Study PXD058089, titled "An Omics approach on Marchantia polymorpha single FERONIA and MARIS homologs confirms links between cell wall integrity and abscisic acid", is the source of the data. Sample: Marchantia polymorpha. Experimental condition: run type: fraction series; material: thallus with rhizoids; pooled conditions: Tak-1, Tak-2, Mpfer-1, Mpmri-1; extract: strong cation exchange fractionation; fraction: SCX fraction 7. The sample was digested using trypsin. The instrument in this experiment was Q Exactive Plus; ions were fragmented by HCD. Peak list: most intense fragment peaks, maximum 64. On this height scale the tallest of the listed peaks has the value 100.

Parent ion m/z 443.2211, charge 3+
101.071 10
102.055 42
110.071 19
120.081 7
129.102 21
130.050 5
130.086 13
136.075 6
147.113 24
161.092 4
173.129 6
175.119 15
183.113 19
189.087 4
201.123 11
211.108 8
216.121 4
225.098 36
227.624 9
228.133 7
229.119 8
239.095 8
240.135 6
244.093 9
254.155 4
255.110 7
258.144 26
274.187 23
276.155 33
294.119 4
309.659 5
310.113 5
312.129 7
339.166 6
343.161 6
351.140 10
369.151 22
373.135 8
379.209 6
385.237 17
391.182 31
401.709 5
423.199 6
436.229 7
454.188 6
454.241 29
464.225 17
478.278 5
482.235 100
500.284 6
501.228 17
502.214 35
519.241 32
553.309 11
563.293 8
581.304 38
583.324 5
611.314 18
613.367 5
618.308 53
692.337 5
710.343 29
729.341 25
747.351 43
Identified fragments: 147.113 (y1), 276.155 (y2), 391.182 (y3), 519.241 (y4), 618.308 (y5), 309.659 (y5²⁺), 747.351 (y6), 225.098 (b2), 312.129 (b3), 369.151 (b4), 482.235 (b5), 581.304 (b6), 710.343 (b7), 129.102 (y1-H2O), 130.086 (y1-NH3), 258.144 (y2-H2O), 501.228 (y4-H2O), 502.214 (y4-NH3), 729.341 (y6-H2O), 294.119 (b3-H2O), 351.140 (b4-H2O), 464.225 (b5-H2O), 563.293 (b6-H2O), 692.337 (b7-H2O), 454.241 (a5), 553.309 (a6), 201.123 (int(VE-CO)), 211.108 (int(VE-H2O)), 228.133 (int(VQ)), 229.119 (int(VE)), 244.093 (int(QD)), 343.161 (int(VQD)), 373.135 (int(QDE)), 101.071 (Q immonium), 102.055 (E immonium), 110.071 (H immonium)
Candidate peptides:
1. SHSGLVEVQDEK - 99%
Modified residues: none | Elemental formula: C55H90N16O22 | Calculated mass: 1326.6416 Da | Precursor error: -0.1 ppm | Share of listed intensity explained: 78% | Bonds covered: 10 of 11 | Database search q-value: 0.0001 | Protein: HTH La-type RNA-binding domain-containing protein (AXG93_3932s1120, A0A176VHF9) | Protein's organism: Marchantia polymorpha | Neutral mass: 1326.641 Da